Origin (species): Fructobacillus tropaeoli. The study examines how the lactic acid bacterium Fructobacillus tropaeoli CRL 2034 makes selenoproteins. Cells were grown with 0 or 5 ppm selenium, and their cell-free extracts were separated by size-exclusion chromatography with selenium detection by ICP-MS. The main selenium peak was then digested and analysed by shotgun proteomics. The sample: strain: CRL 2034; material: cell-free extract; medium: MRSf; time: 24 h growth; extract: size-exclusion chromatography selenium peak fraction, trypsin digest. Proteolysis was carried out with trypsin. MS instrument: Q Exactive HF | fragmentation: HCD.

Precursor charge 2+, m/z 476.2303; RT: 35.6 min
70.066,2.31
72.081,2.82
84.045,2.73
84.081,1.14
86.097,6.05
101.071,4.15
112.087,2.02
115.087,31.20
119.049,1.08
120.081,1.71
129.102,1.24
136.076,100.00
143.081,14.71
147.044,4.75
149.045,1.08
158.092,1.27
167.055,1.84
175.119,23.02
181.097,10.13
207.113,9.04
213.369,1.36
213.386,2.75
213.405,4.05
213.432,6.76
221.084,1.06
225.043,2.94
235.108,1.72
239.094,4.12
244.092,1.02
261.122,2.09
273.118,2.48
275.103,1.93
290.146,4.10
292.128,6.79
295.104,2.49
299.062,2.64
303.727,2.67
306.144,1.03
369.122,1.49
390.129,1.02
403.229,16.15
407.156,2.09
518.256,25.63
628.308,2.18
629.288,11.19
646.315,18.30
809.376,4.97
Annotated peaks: 175.119 -> y1 +R, 290.146 -> y2 +D, 403.229 -> y3 +L, 518.256 -> y4 +D, 646.315 -> y5 +Q, 809.376 -> y6 +Y, 143.081 -> b2 +AA, 306.144 -> b3 +Y, 158.092 -> y1-NH3, 273.118 -> y2-NH3, 628.308 -> y5-H2O, 629.288 -> y5-NH3, 115.087 -> a2, 207.113 -> AY-CO internal, 235.108 -> AY internal, 244.092 -> QD internal, 292.128 -> YQ internal, 407.156 -> YQD internal, 84.045 -> imm Q-NH3, 86.097 -> imm L/I, 101.071 -> imm Q, 112.087 -> imm R-NH3, 136.076 -> imm Y
Suggested sequence: AAYQDLDR - confident, 99%
Bonds covered: 6 of 7 | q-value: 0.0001 | Precursor neutral mass: 950.446 Da | Order taken from the database: none